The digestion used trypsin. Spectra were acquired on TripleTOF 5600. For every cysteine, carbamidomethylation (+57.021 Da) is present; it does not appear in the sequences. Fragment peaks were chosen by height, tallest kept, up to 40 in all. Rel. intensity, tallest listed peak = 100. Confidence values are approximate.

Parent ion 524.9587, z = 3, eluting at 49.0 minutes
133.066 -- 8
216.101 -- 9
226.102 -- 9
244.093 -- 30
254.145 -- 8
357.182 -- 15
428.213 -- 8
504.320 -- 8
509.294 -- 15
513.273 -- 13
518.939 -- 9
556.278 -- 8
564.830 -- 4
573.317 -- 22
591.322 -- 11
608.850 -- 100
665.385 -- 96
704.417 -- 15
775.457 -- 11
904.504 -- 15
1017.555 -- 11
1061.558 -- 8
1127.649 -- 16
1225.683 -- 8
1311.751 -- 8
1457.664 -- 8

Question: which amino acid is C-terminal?
K (lysine).

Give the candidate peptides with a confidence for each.
DQIAQLEASLSAAKK (confidence 99%)

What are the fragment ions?
ion	m/z
y12++	608.850
y13++	665.385
b2+	244.093
y11-H2O+	1127.649
b3+	357.182
y10++	509.294
y7+	704.417
y9+	904.504
y8+	775.457
a2+	216.101
b4+	428.213
y5+	504.320
b5+	556.278
y13-H2O+	1311.751